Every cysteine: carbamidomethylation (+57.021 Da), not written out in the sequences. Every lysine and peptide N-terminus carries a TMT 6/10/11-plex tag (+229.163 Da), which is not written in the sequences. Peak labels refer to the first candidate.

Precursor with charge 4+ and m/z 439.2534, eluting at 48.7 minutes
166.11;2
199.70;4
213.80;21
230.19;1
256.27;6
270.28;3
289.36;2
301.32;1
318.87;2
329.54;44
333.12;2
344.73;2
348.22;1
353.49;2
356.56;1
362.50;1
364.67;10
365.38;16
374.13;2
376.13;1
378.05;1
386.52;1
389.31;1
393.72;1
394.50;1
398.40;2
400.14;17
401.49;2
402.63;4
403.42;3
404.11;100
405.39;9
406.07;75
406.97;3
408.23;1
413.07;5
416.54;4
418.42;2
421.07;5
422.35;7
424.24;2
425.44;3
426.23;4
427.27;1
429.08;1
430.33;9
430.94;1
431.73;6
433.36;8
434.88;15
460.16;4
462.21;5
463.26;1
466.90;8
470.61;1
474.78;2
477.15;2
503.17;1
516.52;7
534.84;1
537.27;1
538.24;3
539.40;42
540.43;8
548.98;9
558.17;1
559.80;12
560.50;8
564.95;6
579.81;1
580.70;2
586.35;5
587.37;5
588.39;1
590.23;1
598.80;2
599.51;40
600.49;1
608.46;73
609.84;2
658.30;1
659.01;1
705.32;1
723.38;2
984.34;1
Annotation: [(462.21, "y_4+"), (466.90, "y_8++"), (516.52, "y_9++ +V"), (559.80, "y_10++ +S"), (608.46, "y_11++ +P"), (406.07, "y_11+++"), (426.23, "b_2+ +VP"), (213.80, "b_2++"), (539.40, "b_3+ +L"), (548.98, "b_8++"), (599.51, "y_11-H2O++"), (400.14, "y_11-H2O+++"), (329.54, "y_6++ or b_1+"), (434.88, "precursor-H2O++++"), (427.27, "b_2+ isotope"), (463.26, "y_4+ isotope"), (540.43, "b_3+ isotope")]
Proposed peptide: VPLPSVHHPVETGR, 99%
Mods: only the fixed ones; Monoisotopic mass: 1752.9838 Da; Precursor mass error: +0.4 ppm; Matched intensity: 56%; Backbone bonds with an ion: 7 of 13; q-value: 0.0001

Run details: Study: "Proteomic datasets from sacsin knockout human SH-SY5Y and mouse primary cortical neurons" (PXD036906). This sample is of Mus musculus origin. Lysates acetone precipitated, reduced, alkylated, trypsin digested, TMT labelled and mixed, high pH reversed-phase fractionated into 24 concatenated fractions; nanoLC C18 on Orbitrap Fusion Lumos in SPS-MS3 mode. Protein cleavage by trypsin. Fragmentation was done with CID. The fragment scans are low resolution (about ±0.5 m/z).